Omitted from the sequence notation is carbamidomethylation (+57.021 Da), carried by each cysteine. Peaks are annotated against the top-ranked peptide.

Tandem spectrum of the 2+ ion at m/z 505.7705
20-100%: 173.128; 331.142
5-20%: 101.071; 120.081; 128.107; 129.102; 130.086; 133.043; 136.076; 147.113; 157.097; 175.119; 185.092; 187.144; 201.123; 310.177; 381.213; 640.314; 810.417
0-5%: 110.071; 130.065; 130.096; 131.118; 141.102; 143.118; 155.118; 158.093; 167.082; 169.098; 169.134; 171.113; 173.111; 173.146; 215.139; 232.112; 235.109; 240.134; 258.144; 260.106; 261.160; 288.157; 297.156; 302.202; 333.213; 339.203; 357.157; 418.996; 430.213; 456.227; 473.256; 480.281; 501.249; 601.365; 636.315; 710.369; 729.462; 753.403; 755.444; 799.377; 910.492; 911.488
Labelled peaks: 147.113 -> y1 +K | 310.177 -> y2 +Y | 381.213 -> y3 +A | 480.281 -> y4 +V | 640.314 -> y5 +C | 753.403 -> y6 +L | 810.417 -> y7 +G | 201.123 -> b2 +TV | 258.144 -> b3 +G | 129.102 -> y1-H2O | 130.086 -> y1-NH3 | 240.134 -> b3-H2O | 173.128 -> a2 | 143.118 -> GL-CO internal | 157.097 -> VG internal | 171.113 -> GL internal | 232.112 -> CV-CO internal | 235.109 -> AY internal | 260.106 -> CV internal | 331.142 -> GLC internal | 430.213 -> VGLC internal | 133.043 -> Imm-C(cam) | 136.076 -> Imm-Y
Suggested sequence: TVGLCVAYK
How sure: high, 99%
Modifications: only the fixed ones
Formula: C45H75N11O13S
Backbone bonds with an ion: 7 of 8
Protein: Uncharacterized protein (PHATRDRAFT_49838, B7GC08)
Residues: 367-375
Precursor neutral mass: 1009.526 Da
Residues whose order the peaks leave open: T1-V2

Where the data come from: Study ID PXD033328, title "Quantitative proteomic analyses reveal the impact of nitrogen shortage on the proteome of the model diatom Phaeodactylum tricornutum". The sample under study is from Phaeodactylum tricornutum. Recorded for this sample: strain: Pt1 CCMP2561; material: cells; time: 7 days. Proteins were digested with trypsin. Acquisition: HCD on Q Exactive HF.